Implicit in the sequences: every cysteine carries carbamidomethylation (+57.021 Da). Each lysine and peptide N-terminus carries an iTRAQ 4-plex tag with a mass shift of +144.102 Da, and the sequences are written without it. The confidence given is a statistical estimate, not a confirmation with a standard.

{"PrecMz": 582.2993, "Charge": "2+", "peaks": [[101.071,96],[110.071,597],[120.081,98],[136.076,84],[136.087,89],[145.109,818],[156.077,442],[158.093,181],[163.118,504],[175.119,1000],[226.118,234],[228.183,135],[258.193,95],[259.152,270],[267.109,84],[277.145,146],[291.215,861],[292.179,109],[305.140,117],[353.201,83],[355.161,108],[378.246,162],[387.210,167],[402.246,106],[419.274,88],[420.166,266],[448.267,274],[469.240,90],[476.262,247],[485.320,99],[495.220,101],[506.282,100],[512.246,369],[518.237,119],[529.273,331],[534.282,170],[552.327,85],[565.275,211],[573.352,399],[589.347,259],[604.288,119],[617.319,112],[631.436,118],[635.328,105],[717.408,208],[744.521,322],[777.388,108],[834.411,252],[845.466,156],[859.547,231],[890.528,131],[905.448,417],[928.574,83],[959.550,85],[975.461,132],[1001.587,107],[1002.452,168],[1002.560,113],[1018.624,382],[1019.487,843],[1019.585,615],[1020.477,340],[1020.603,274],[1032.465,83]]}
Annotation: y1 at 175.119 | cleaved tag at 145.109 | y8 at 905.448 | y4-NH3 at 512.246 | y4 at 529.273 | b1 at 259.152 | y7 at 834.411 | y1-NH3 at 158.093 | b4 at 534.282 | b3 at 387.210 | b5-H2O at 617.319 | int(PQE) at 355.161 | y6 at 777.388 | b5 at 635.328 | a4 at 506.282 | immonium F at 120.081 | immonium Q at 101.071
Candidate: NAGFTPQER, probability 0.99
Mods: only the fixed ones
Elemental formula: C47[13C]3H78N15[15N]O16
Monoisotopic mass: 1162.5853 Da
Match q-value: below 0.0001
From protein: DNA repair nuclease/redox regulator APEX1 (Apex1, P28352)
Precursor neutral mass: 1162.584 Da
Residues whose order the peaks leave open: P6-E8

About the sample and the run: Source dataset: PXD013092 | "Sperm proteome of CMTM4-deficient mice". This sample is of Mus musculus origin. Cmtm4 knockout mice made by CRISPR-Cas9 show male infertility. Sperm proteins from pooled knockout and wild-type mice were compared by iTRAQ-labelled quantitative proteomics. Conditions of this sample: material: sperm; itraq mix: Cmtm4 knockout and wild type. Cleaved with trypsin. MS instrument: Q Exactive.